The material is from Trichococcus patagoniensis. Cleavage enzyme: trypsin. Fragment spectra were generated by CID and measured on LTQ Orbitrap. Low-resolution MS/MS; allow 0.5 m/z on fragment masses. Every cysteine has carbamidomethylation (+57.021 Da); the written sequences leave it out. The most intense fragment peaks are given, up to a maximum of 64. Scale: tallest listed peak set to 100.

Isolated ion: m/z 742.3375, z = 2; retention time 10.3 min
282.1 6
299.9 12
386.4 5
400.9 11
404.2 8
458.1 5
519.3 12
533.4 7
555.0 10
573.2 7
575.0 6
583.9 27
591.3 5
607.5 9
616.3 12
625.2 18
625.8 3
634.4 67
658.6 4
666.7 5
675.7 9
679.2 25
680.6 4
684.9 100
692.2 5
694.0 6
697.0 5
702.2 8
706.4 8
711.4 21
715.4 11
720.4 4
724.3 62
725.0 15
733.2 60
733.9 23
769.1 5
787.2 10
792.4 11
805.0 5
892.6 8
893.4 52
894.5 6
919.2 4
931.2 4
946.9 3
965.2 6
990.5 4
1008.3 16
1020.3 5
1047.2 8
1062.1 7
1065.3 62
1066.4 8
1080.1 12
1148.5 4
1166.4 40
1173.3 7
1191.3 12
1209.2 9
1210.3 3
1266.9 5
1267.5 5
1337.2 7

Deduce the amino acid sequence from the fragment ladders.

Precursor (2+) at m/z 742.3375: neutral mass 1482.660 Da.

Reading from the C-terminal end, the y series starts at water plus a proton (19.018):
y? 404.2: +385.2 = residues not identified by this step
y? 519.3: +115.1 = D
y? 679.2: +159.9 = C(+57.02)
y? 792.4: +113.2 = L/I
y? 893.4: +101.0 = T
y? 1008.3: +114.9 = D
y? 1065.3: +57.0 = G
y? 1166.4: +101.1 = T
y? 1267.5: +101.1 = T
End of the y ladder to MH+: 216.2 = a gap consistent with D + T, or E + S

b series, N-terminal end first, starting from the mass of a proton (1.007):
b? 591.3: +590.3 = residues not identified by this step
b? 692.2: +100.9 = T
b? 965.2: +273.0 = a gap consistent with C(+57.02) + L/I, or S + W
b? 1080.1: +114.9 = D
b? 1209.2: +129.1 = E
From the last b ion to the whole peptide (MH+ - H2O): 256.5 = maybe K/Q + K/Q

What the steps support is [216.2]TTGDTLCDE[256.5]; they leave the rest open. Each L may be isoleucine.

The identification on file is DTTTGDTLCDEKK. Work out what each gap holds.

- DT: calculated 216.075, observed 216.2
- KK: calculated 256.190, observed 256.5
Total: 1482.651 Da calculated, 1482.660 Da from the precursor.

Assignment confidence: 99%
Peak annotations: y12++ at 684.9; y11++ at 634.4; y9 at 1065.3; p-H2O++ at 733.2; y7 at 893.4; y10 at 1166.4; y10++ at 583.9; y5 at 679.2; y11-H2O++ at 625.2; y8 at 1008.3; y4 at 519.3; b3-H2O at 299.9; b10 at 1080.1; b11-H2O at 1191.3; y6 at 792.4; b4-H2O at 400.9; b8-H2O at 787.2; y12-H2O++ at 675.7; b11 at 1209.2; y3 at 404.2; y9 isotope at 1066.4; y9-H2O at 1047.2; y9++ at 533.4; b6-H2O at 573.2; b9 at 965.2; y7 isotope at 894.5; b6 at 591.3; b5-H2O at 458.1; y11 at 1267.5; b7 at 692.2; y10-H2O at 1148.5; b11 isotope at 1210.3